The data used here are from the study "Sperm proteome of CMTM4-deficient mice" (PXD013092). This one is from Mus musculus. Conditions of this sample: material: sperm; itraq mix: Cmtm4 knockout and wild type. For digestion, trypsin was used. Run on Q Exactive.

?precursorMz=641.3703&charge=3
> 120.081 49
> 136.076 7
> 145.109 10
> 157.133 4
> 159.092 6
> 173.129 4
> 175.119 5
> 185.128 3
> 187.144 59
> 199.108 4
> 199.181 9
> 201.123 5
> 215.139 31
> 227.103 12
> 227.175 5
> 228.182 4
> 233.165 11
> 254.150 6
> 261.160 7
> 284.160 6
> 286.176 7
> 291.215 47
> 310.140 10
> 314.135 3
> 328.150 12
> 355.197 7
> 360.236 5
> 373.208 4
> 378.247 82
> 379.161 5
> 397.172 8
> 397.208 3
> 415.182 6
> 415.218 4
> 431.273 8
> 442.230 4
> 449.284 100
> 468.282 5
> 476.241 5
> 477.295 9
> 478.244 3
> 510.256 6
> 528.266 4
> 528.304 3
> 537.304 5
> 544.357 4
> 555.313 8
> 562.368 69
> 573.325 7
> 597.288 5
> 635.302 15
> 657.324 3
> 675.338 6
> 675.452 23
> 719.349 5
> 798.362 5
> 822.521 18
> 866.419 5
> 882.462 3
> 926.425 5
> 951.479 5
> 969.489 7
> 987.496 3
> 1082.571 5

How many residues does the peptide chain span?
Residue count: 17.

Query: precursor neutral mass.
Multiplying (m/z − 1.00728) by 3 gives a neutral mass of 1921.089 Da.

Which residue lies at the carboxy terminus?
It is lysine (K).

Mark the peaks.
immonium F 120.081
whole tag 145.109
internal LA-CO 157.133
internal SL-CO 173.129
internal LA 185.128
a2 187.144
internal PE-CO 199.108
internal II-CO 199.181
internal SL 201.123
b2 215.139
internal PE 227.103
internal II 227.175
internal LF-CO 233.165
internal LF 261.160
b3 286.176
y1 291.215
internal PET-H2O 310.140
internal SPE 314.135
internal PET 328.150
b4-H2O 355.197
y2-H2O 360.236
b4 373.208
y2 378.247
internal SPET 415.182
y3-H2O 431.273
y3 449.284
b5-H2O 468.282
internal PETSL 528.266
y4-H2O 544.357
b6-H2O 555.313
y4 562.368
b6 573.325
internal PETSLF 675.338
y5 675.452
y6 822.521
b9-H2O 882.462
b10-H2O 969.489
b10 987.496
b11-H2O 1082.571

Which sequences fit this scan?
TLASLSPETSLFIIASK[iTRAQ4plex]
Confidence: 99%

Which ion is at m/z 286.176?
Ion: b3. m/z: 286.176. Corresponds to the first 3 residues (TLA), charge 1+.

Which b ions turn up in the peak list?
b2, b3, b4, b6 and b10.

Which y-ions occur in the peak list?
y1, y2, y3, y4, y5 and y6.